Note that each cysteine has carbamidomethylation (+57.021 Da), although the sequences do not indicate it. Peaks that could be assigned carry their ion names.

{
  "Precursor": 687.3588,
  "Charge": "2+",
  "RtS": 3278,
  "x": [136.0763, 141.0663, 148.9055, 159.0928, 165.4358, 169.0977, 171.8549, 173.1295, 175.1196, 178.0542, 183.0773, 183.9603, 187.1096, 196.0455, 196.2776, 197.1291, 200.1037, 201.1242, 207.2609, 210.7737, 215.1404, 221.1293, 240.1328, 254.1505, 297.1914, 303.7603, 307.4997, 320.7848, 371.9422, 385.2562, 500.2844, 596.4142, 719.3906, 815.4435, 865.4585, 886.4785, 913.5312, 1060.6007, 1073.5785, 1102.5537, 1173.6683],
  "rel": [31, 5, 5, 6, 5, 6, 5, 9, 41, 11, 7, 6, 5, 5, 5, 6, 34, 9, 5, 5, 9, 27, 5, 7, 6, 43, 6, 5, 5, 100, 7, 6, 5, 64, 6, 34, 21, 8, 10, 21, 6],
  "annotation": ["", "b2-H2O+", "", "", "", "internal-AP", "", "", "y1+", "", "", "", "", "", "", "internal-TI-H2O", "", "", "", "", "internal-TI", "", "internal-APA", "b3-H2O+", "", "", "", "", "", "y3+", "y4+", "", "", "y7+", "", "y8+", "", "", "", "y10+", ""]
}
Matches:
#1 GTITDAPAFDPLR [99%]
Elemental formula: C61H96N16O20
Calculated monoisotopic mass: 1372.6987 Da
Mass error: +3.2 ppm
Explained intensity: 50%
Backbone bonds with an ion: 6 of 12
From protein: Annexin (ANXA11, A0A9L0SHJ3)
Protein positions: 218-230
Neutral mass: 1372.703 Da
Order taken from the database: G1-I3, T4-D5, P7-F9, P11-L12

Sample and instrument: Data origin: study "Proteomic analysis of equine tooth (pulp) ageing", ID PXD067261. The biological source of the sample is Equus caballus. The sample: material: dental pulp of cheek tooth; extract: guanidine hydrochloride extract. Digestion of the proteins employed trypsin. Tandem mass spectra were obtained on Q Exactive HF.